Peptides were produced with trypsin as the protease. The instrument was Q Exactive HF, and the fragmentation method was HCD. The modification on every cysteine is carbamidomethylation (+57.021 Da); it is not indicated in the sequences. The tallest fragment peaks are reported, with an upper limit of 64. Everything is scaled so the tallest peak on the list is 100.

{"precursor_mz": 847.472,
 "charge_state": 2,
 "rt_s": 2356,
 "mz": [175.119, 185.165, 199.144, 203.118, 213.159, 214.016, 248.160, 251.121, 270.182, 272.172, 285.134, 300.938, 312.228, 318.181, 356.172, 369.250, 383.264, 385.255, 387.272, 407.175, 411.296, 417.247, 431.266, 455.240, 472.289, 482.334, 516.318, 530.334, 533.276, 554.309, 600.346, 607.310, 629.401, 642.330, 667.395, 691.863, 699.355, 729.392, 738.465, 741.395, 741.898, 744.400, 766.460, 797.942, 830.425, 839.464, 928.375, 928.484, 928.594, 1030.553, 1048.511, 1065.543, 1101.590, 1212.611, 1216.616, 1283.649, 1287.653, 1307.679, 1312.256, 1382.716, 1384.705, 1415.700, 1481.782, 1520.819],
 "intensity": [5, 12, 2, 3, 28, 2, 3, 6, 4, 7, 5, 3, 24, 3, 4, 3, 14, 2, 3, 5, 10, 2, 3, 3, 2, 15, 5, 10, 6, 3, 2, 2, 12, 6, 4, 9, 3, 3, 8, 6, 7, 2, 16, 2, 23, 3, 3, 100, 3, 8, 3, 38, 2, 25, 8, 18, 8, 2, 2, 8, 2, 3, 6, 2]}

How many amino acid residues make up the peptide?
Length: 15 residues.

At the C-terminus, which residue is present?
R = arginine.

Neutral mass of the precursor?
From (m/z − 1.00728) × 2 we get 1692.929 Da.

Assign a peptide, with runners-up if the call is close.
1. VIVVAFHPSNNELVR [0.99]

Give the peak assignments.
| m/z | ion |
|---|---|
| 175.119 | y1 |
| 387.272 | y3 |
| 516.318 | y4 |
| 744.400 | y6 |
| 928.484 | y8 |
| 1065.543 | y9 |
| 533.276 | y9(2+) |
| 1212.611 | y10 |
| 1283.649 | y11 |
| 642.330 | y11(2+) |
| 1382.716 | y12 |
| 691.863 | y12(2+) |
| 1481.782 | y13 |
| 741.395 | y13(2+) |
| 797.942 | y14(2+) |
| 213.159 | b2 |
| 312.228 | b3 |
| 411.296 | b4 |
| 482.334 | b5 |
| 629.401 | b6 |
| 766.460 | b7 |
| 1307.679 | b12 |
| 1048.511 | y9-NH3 |
| 185.165 | a2 |
| 738.465 | a7 |
| 199.144 | internal VV |
| 270.182 | internal VVA |
| 285.134 | internal FH |
| 318.181 | internal VAF |
| 356.172 | internal AFH |
| 383.264 | internal IVVA |
| 417.247 | internal VVAF |
| 455.240 | internal VAFH |
| 741.898 | y13(2+)+i |

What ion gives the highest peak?
The ion y8 gives the peak at m/z 928.484; it corresponds to the last 8 residues (PSNNELVR), charge 1+.

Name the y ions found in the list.
y1, y3, y4, y6, y8, y9, y10, y11, y12, y13 and y14.